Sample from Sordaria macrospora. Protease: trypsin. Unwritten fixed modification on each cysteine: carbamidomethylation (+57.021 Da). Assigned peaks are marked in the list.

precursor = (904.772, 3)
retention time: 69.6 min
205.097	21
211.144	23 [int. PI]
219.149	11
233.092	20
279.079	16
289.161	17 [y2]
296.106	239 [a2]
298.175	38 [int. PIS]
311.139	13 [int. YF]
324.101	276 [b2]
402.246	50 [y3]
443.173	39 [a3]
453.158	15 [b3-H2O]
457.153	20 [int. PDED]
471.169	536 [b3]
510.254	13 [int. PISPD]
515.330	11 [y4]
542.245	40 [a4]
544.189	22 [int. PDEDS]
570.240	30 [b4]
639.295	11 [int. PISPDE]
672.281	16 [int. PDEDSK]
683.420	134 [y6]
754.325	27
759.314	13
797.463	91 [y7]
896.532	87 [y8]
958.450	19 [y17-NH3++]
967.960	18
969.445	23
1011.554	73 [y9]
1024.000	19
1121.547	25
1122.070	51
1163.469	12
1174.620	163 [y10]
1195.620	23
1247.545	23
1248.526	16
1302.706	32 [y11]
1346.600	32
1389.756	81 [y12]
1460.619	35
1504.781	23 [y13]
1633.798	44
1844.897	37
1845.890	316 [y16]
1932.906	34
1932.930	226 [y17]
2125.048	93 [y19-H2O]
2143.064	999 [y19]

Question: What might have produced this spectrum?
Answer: CYFVPISPDEDSKYDVNPAIINR
Confidence in the match: 99%
Lower-ranked matches: none